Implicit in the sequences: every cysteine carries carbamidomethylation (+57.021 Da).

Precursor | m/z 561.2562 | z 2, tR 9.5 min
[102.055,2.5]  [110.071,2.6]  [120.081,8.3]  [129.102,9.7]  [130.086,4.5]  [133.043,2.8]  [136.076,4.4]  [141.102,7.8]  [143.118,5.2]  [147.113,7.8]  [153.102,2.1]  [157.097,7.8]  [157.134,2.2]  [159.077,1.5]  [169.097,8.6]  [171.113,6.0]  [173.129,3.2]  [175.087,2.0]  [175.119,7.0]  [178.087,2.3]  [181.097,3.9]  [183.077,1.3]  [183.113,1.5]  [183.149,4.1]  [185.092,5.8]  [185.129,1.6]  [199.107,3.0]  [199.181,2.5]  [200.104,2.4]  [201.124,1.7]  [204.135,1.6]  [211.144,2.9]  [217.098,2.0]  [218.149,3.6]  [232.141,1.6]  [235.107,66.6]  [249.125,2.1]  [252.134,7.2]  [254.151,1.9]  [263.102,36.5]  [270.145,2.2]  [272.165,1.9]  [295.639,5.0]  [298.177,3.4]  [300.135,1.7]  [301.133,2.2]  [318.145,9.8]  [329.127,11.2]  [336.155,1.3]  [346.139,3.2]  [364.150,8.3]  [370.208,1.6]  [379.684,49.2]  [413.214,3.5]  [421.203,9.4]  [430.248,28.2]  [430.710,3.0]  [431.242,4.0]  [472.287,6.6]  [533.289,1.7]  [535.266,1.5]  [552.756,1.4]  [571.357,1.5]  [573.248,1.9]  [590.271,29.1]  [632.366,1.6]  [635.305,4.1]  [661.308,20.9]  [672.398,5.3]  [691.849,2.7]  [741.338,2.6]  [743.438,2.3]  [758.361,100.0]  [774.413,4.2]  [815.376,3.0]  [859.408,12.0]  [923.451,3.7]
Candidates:
  DFTPACPTGR, very strong, 99%
PTMs: only the fixed ones
Error: +0.6 ppm
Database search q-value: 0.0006
Protein: Transketolase (tkt-1, Q556J0)
Measured neutral mass: 1120.498 Da
Order not fixed by the main ion series: D1-F2, C6-T8
Fragment annotation: 120.081 [F immonium] | 133.043 [C(cam) immonium] | 141.102 [int PA-28] | 159.077 [int TG] | 169.097 [int PA] | 171.113 [int TP-28] | 175.119 [y1] | 181.097 [int TP-18] | 199.107 [int TP] | 232.141 [y2] | 235.107 [a2] | 249.125 [int FT] | 252.134 [int TPA-18] | 263.102 [b2] | 270.145 [int TPA] | 295.639 [y5^2] | 329.127 [int PAC] | 336.155 [a3] | 346.139 [b3-18] | 364.150 [b3] | 379.684 [y7^2] | 413.214 [y4-17] | 421.203 [y8-18^2] | 573.248 [y5-17] | 590.271 [y5] | 661.308 [y6] | 741.338 [y7-17] | 758.361 [y7] | 859.408 [y8]

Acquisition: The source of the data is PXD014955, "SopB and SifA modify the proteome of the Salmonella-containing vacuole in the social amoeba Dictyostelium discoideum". Species in the dataset: Dictyostelium discoideum and Salmonella enterica subsp. enterica serovar Typhimurium str. 14028S. Cleaved with trypsin. Mass spectrometer Q Exactive, fragmentation HCD.